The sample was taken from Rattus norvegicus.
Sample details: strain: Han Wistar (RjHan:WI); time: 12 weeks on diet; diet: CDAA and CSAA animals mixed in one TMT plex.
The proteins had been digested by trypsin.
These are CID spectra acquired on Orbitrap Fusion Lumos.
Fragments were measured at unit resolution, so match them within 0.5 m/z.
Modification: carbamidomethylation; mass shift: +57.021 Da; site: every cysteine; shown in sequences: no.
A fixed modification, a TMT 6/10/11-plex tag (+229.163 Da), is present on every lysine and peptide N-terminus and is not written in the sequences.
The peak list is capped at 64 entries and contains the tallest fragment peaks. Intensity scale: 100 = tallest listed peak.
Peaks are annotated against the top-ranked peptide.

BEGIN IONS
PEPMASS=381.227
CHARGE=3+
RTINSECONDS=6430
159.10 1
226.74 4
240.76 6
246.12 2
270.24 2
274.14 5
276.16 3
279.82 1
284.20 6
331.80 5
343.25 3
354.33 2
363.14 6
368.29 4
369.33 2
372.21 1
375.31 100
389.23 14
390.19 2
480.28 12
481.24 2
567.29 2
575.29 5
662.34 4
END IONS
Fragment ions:
p-H2O 3+	375.31
y3	389.23
b2	480.28
b2 2+	240.76
b3 2+	284.20
y4	575.29
y5 2+	331.80
b4-H2O 2+	368.29
y5	662.34
b1	343.25
y2	276.16
b3	567.29
b2 13C	481.24
y3 13C	390.19
imm(W)	159.10
Suggested sequence: IHSWLTR (fairly high)
Molecular formula: C50[13C]4H85N14[15N]O12
Cleavages seen: 5 of 6
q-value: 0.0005
Precursor neutral mass: 1140.659 Da
Termini: one end was not made by the enzyme
Residues the ladder does not order: T6-R7